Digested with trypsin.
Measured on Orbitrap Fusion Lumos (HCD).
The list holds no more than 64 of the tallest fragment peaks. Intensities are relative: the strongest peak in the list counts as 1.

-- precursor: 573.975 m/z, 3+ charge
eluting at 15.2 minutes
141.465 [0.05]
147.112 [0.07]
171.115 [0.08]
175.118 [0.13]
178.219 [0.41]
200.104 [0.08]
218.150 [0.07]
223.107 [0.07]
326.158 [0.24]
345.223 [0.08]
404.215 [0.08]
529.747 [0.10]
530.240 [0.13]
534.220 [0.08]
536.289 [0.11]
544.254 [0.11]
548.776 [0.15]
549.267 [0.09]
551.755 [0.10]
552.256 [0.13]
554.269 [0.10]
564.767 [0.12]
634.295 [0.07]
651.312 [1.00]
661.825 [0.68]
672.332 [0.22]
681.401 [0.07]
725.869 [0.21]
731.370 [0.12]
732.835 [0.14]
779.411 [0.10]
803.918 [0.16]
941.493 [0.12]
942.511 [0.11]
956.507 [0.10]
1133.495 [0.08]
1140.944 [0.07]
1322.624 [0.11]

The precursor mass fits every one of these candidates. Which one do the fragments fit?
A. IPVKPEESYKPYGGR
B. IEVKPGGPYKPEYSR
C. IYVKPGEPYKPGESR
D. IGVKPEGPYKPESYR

D = IGVKPEGPYKPESYR. Matched b and y ions: 2 for A, 8 for B, 2 for C and 12 for D.

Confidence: confident
Matched peaks:
651.312: y5
661.825: y11²⁺
326.158: y5²⁺
672.332: PEGPYK internal
725.869: y12²⁺
803.918: y14²⁺
548.776: y9²⁺
175.118: y1
941.493: b9
1322.624: y11
779.411: y6
171.115: b2
681.401: b7
634.295: y5-NH3